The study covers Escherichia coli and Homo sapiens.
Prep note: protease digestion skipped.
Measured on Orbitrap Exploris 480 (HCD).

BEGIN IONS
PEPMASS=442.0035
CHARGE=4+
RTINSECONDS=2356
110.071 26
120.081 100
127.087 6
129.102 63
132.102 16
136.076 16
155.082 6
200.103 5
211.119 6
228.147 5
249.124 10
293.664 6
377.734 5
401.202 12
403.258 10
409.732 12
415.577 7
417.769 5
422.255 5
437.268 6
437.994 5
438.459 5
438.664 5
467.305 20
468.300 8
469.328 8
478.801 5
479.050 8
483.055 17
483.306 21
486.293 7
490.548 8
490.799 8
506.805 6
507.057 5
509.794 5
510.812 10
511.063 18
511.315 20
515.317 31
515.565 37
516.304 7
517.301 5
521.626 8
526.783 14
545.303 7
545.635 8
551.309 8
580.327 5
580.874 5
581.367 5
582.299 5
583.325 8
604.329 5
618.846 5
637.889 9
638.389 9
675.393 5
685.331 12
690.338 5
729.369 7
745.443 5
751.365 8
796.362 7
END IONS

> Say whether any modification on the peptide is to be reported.
No modifications to list.

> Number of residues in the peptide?
Residues: 14.

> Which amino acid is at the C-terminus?
It is leucine or isoleucine (L/I).

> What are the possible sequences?
ARLKFEKYFNHKAL
Confidence: secure, 99%
Competing matches: -

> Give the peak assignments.
132.102 y1 | 468.300 y4 | 228.147 b2 | 469.328 b4 | 745.443 b6 | 437.268 b7²⁺ | 521.626 b12³⁺ | 545.303 b13³⁺ | 211.119 b2-NH3 | 509.794 b8-H2O²⁺ | 583.325 b9-H2O²⁺ | 110.071 imm(H) | 120.081 imm(F) | 136.076 imm(Y) | 545.635 b13³⁺ M+1

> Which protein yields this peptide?
Ubiquitin-like modifier-activating enzyme 6 (UBA6, A0AVT1, Homo sapiens), residues 703 to 716.